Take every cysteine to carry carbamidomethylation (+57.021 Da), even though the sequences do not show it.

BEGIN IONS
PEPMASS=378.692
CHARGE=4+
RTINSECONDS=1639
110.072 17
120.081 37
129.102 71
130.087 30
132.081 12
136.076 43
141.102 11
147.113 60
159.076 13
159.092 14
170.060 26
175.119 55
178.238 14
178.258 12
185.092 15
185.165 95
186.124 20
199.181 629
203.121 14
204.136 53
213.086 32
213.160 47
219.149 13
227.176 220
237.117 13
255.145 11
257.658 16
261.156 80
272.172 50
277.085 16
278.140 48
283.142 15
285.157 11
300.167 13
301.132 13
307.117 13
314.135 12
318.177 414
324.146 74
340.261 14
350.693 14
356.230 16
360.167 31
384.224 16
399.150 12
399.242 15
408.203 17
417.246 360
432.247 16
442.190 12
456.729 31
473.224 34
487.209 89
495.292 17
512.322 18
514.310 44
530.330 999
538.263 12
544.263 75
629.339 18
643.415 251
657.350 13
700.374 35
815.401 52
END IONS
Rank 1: WHYIPDADNKPR, 90%
Molecular formula: C69H98N20O19; Monoisotopic mass: 1510.7317 Da; Bond coverage: 9 of 11; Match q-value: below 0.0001; Precursor neutral mass: 1510.739 Da
Fragment annotation: 110.07 = imm H | 136.08 = imm Y | 159.09 = imm W | 175.12 = y1 | 255.15 = y2-NH3 | 257.66 = y4++ | 272.17 = y2 | 324.15 = b2 | 350.69 = y6++ | 408.20 = y7++ | 456.73 = y8++ | 487.21 = b3 | 514.31 = y4 | 629.34 = y5 | 700.37 = y6 | 815.40 = y7
Probable second peptide in the scan: IIIVGGGK, 2+, precursor 378.75. Ions: 147.11 = y1 | 204.14 = y2 | 227.18 = b2 | 261.16 = y3 | 318.18 = y4 | 340.26 = b3 | 417.25 = y5 | 530.33 = y6 | 643.42 = y7

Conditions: The sample under study is from Moorella thermoacetica ATCC 39073. The digest was prepared with trypsin. Acquisition details: instrument Orbitrap Fusion Lumos, fragmentation HCD.